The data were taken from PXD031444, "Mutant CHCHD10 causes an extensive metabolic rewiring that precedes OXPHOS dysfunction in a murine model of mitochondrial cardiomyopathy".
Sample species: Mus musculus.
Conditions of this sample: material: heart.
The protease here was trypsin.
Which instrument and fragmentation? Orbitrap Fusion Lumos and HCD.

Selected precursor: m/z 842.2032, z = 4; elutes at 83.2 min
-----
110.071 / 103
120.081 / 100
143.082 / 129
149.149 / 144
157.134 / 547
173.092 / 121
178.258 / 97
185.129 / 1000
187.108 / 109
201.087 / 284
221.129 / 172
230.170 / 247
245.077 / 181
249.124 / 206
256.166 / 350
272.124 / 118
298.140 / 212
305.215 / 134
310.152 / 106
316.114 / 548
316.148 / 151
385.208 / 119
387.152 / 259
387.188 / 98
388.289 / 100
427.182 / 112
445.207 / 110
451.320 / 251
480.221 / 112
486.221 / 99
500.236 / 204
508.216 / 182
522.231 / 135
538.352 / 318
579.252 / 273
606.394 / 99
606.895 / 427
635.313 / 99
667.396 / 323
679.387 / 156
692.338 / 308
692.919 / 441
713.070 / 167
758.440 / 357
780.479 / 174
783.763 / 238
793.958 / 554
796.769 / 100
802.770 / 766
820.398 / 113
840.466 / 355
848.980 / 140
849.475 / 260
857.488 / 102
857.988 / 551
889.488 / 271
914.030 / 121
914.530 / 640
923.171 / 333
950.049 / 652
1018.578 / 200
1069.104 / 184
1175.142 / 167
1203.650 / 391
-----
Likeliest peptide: LAAEDVTFIGPDTHAIQAMGDK(+304.21)IESK(+304.21) [very strong]
Molecular formula: C136[13C]14H243N33[15N]4O47S; Calculated mass: 3364.7834 Da; Cleavages seen: 22 of 25; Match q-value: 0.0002; From protein: Propionyl-CoA carboxylase alpha chain, mitochondrial (Pcca, Q91ZA3); Protein positions: 152-177; Taxon: Mus musculus; Stretches of unproven order: L1-A2, P11-D12, G20-D21
Assigned peaks: 451.32 [y(1)+ +K(+304.21)]; 538.35 [y(2)+ +S]; 667.40 [y(3)+ +E]; 780.48 [y(4)+ +I]; 606.90 [y(5)++ +K(+304.21)]; 692.92 [y(7)++ +GD]; 758.44 [y(8)++ +M]; 793.96 [y(9)++ +A]; 857.99 [y(10)++ +Q]; 914.53 [y(11)++ +I]; 950.05 [y(12)++ +A]; 1018.58 [y(13)++ +H]; 679.39 [y(13)+++]; 1069.10 [y(14)++ +T]; 713.07 [y(14)+++]; 1175.14 [y(16)++ +PD]; 783.76 [y(16)+++]; 1203.65 [y(17)++ +G]; 802.77 [y(17)+++]; 840.47 [y(18)+++ +I]; 889.49 [y(19)+++ +F]; 923.17 [y(20)+++ +T]; 185.13 [b(2)+ +LA]; 256.17 [b(3)+ +A]; 385.21 [b(4)+ +E]; 500.24 [b(5)+ +D]; 848.98 [y(10)-H2O++]; 849.48 [y(10)-NH3++]; 157.13 [a(2)+]; 143.08 [AA internal]; 173.09 [AE-CO internal]; 201.09 [AE internal]; 221.13 [TF-CO internal]; 245.08 [ED internal]; 249.12 [TF internal]; 272.12 [AAE internal]; 298.14 [DVT-H2O internal]; 310.15 [THA internal]; 316.11 [AED internal]; 316.15 [DVT internal]; 387.15 [AAED internal]; 522.23 [PDTHA internal]; 635.31 [PDTHAI internal]; 110.07 [imm. H]; 120.08 [imm. F]; 305.22 [tag ion]